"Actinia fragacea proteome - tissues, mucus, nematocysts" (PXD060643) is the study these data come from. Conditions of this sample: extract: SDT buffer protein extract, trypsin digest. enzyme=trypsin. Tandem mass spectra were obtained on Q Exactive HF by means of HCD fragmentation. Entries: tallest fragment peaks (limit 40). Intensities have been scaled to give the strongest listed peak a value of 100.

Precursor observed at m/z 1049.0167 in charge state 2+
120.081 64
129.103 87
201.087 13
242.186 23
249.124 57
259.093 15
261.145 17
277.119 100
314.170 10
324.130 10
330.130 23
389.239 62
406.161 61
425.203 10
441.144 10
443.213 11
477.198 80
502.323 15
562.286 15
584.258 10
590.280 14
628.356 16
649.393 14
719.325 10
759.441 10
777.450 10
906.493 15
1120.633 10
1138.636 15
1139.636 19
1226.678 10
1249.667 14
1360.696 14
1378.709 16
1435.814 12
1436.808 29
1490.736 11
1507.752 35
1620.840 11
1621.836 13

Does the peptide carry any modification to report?
None.

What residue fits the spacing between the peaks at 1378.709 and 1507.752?
Spacing 129.043 -> glutamate (E), residue mass 129.043.

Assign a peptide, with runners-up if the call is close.
FEEAIEEETLEQFLKLE (confidence 99%)

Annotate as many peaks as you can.
immonium F = 120.081; EA internal = 201.087; LK internal = 242.186; a2+ = 249.124; EE internal = 259.093; y2+ = 261.145; b2+ = 277.119; EAI internal = 314.170; EEA internal = 330.130; y3+ = 389.239; b3+ = 406.161; EEAI internal = 443.213; b4+ = 477.198; y4+ = 502.323; a5+ = 562.286; b5+ = 590.280; y5+ = 649.393; b6+ = 719.325; y6-H2O+ = 759.441; y6+ = 777.450; y7+ = 906.493; y9+ = 1120.633; y10+ = 1249.667; y11-H2O+ = 1360.696; y11+ = 1378.709; y12-NH3+ = 1490.736; y12+ = 1507.752; y13+ = 1620.840; y13+ iso1 = 1621.836